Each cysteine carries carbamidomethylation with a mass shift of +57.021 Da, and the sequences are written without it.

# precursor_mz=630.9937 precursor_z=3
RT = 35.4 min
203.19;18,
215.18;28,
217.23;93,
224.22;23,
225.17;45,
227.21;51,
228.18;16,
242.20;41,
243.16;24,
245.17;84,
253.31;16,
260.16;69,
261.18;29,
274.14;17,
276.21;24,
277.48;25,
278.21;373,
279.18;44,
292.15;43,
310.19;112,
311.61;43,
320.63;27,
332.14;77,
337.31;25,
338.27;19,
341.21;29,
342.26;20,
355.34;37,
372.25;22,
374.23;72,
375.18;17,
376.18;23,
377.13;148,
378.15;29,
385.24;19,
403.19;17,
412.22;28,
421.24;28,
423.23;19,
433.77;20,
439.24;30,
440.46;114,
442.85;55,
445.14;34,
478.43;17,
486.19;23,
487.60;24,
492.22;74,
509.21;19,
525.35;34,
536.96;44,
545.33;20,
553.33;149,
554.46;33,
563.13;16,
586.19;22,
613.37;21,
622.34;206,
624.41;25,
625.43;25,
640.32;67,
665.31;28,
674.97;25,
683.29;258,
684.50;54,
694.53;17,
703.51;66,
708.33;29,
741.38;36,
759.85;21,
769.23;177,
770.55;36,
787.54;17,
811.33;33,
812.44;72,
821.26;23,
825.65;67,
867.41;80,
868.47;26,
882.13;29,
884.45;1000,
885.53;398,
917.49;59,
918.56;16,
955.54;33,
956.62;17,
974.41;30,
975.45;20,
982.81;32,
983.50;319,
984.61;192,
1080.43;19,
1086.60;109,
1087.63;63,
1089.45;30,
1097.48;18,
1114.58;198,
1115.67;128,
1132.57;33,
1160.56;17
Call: KLIMGTSADYKPFEYK
Confidence: firm, 99%
Modifications: none; Precursor mass error: -0.2 ppm; Cleavages seen: 14 of 15; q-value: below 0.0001; Protein match: Arginine-binding extracellular protein ArtP (artP, P54535); Location: 33-48; Order taken from the database: Y15-K16
Peaks accounted for: 310.19 [y2], 439.24 [y3], 586.19 [y4], 683.29 [y5], 811.33 [y6], 974.41 [y7], 1089.45 [y8], 1160.56 [y9], 624.41 [y10++], 674.97 [y11++], 769.23 [y13++], 882.13 [y15++], 242.20 [b2], 355.34 [b3], 486.19 [b4], 917.49 [b9], 421.24 [y3-H2O], 665.31 [y5-H2O], 224.22 [b2-H2O], 225.17 [b2-NH3], 337.31 [b3-H2O], 525.35 [b5-H2O], 918.56 [b9 M+1], 975.45 [y7 M+1]

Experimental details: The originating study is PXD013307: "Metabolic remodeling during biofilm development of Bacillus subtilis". Origin (species): Bacillus subtilis subsp. subtilis NCIB 3610 = ATCC 6051 = DSM 10. Experimental condition: strain: NCIB 3610; material: pellicle biofilm cells; time: 28 h. For digestion, trypsin was used. Fragmentation was done with HCD. Expect fragment mass errors of up to 0.5 m/z.